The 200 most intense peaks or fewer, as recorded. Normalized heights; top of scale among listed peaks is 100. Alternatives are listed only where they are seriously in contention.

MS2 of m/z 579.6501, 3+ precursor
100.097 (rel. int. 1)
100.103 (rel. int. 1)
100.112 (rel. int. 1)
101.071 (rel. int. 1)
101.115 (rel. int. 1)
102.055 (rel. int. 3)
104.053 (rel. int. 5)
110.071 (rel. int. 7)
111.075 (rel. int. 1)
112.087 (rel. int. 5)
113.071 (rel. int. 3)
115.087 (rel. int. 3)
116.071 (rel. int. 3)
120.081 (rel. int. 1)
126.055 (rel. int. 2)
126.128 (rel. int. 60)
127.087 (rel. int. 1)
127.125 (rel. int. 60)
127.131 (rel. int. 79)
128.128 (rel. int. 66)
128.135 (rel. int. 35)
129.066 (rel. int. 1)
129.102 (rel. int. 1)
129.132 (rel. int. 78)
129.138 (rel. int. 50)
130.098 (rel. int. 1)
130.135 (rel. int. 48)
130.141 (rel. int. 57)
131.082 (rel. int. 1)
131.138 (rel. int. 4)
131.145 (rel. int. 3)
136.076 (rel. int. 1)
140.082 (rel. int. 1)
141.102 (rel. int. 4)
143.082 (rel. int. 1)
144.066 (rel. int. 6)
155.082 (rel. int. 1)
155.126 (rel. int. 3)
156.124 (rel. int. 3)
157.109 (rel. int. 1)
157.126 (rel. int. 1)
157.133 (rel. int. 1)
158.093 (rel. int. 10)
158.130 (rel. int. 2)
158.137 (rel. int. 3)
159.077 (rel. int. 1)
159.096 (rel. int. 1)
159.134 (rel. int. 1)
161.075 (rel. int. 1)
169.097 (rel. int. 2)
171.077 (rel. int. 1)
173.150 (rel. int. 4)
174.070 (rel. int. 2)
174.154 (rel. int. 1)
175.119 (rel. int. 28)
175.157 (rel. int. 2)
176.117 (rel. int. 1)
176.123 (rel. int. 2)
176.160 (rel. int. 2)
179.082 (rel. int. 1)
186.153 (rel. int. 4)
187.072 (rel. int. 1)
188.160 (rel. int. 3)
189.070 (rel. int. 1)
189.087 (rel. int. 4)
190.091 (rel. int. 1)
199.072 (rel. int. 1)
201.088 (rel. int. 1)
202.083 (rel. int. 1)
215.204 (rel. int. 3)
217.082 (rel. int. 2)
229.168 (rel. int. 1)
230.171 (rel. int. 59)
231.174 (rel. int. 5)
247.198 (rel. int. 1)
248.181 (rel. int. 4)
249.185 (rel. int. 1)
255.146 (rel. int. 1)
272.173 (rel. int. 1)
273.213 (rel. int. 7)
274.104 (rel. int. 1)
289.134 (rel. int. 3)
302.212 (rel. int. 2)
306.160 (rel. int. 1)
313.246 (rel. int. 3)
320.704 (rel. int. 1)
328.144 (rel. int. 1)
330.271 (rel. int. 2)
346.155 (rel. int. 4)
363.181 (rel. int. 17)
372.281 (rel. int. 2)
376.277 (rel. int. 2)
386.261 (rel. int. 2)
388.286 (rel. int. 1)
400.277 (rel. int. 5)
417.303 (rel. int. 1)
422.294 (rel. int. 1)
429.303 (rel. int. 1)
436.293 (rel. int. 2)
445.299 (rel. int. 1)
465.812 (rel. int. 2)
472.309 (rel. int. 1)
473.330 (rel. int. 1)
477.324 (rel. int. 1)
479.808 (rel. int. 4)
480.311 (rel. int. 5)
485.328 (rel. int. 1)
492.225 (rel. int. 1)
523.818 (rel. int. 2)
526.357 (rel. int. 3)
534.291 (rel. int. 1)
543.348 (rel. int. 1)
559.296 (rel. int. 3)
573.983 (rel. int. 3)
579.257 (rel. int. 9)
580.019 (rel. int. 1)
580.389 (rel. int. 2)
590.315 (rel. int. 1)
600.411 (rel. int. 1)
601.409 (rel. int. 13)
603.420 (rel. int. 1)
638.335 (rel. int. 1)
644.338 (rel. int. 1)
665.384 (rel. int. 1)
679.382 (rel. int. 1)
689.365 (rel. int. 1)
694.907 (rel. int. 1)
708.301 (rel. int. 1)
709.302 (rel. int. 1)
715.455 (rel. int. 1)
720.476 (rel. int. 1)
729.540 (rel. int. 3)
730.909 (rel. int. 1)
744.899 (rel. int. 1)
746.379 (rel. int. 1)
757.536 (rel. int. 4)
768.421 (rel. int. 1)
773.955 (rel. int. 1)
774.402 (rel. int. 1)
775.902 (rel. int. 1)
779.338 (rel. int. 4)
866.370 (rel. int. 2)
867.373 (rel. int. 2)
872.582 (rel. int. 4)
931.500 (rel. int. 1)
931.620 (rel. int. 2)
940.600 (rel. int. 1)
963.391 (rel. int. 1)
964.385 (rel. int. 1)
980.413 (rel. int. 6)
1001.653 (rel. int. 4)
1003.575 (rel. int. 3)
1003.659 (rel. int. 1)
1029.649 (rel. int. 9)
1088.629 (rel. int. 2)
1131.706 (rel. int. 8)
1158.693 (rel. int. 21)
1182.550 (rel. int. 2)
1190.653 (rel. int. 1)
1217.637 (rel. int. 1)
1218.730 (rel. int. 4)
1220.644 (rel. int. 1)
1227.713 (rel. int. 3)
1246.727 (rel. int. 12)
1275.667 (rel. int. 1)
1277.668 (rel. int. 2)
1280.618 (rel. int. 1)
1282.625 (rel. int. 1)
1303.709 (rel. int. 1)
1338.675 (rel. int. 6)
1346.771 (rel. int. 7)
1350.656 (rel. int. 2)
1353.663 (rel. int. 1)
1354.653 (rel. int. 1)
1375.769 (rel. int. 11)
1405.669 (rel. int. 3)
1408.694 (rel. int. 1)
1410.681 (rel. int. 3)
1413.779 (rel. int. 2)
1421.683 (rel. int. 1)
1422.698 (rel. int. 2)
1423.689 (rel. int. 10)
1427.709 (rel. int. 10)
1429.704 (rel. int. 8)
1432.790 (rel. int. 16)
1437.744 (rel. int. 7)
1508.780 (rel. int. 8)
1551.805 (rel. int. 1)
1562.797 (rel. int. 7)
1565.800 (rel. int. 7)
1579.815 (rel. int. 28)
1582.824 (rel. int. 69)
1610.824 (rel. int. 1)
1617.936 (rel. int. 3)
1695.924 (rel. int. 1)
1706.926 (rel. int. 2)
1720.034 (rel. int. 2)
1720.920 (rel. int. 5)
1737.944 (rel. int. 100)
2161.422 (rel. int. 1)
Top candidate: [+229.1629]-AVK[+229.1629]NSAESEGMR
How sure: 0.99
PTMs: a TMT 6/10/11-plex tag on the N-terminus and a TMT 6/10/11-plex tag on K3
Molecular formula: C66[13C]8H127N19[15N]2O24S
Calculated mass: 1735.9293 Da
Mass error: -0.5 ppm
Intensity explained: 58%
Bonds covered: 10 of 11
Labelled peaks:
mz,ion
102.06,imm. E
104.05,imm. M
112.09,imm. R-NH3
126.13,tag reporter
127.13,tag reporter
127.13,tag reporter
128.13,tag reporter
128.14,tag reporter
129.13,tag reporter
129.14,tag reporter
130.14,tag reporter
130.14,tag reporter
131.14,tag reporter
131.15,tag reporter
157.11,y(1)-H2O
158.09,y(1)-NH3
175.12,y(1)
176.12,y(1) isotope
230.17,cleaved tag
231.17,cleaved tag isotope
273.21,a(1)
274.10,int SEG
289.13,y(2)-NH3
306.16,y(2)
346.16,y(3)-NH3
363.18,y(3)
372.28,a(2)
400.28,b(2)
436.29,b(4)²⁺
479.81,b(5)²⁺
492.23,y(4)
708.30,y(6)
729.54,a(3)
757.54,b(3)
779.34,y(7)
866.37,y(8)
940.60,b(5)-H2O
963.39,y(9)-NH3
980.41,y(9)
1001.65,a(6)
1029.65,b(6)
1158.69,b(7)
1227.71,b(8)-H2O
1413.78,b(10)-H2O

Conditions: The analysed material came from Homo sapiens. The digesting enzyme was trypsin. The data come from Q Exactive HF-X. The peak lists were processed by MaxQuant, which moves fragments of known charge to their 1+ m/z.